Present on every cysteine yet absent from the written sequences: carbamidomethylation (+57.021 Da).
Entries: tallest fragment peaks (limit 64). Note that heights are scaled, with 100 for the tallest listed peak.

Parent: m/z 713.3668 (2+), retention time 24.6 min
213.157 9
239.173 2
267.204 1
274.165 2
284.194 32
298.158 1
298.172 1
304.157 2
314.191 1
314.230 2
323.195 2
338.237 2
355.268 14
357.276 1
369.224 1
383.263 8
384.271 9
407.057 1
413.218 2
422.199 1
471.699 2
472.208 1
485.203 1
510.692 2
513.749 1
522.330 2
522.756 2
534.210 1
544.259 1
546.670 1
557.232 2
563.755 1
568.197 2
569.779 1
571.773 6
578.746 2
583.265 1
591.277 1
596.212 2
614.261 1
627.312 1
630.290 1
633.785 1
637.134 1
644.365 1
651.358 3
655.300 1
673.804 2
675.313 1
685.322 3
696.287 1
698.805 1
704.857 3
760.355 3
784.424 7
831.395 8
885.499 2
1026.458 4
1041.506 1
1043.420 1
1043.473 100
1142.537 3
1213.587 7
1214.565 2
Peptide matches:
1) LVAVPDANSPTGER 90%
Theoretical neutral mass: 1424.7260 Da
Mass error: -4.8 ppm
Explained intensity: 69%
Cleavages seen: 6 of 13
Source protein: Cell wall hydrolase family protein (CCNA_02965, A0A0H3CB37)
Location: 339-352
Neutral mass: 1424.719 Da
Fragment assignments:
ion	m/z
y2	304.157
y7	760.355
y8	831.395
y10	1043.473
y11	1142.537
y11^2	571.773
y12	1213.587
b2	213.157
b3	284.194
b4	383.263
y10-NH3	1026.458
a4	355.268
precursor-NH3^2	704.857

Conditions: The specimen is from Caulobacter vibrioides NA1000. Sample details: strain: NA1000; medium: PYE. The proteins were cleaved with trypsin. Mass spectrometer used: timsTOF Pro.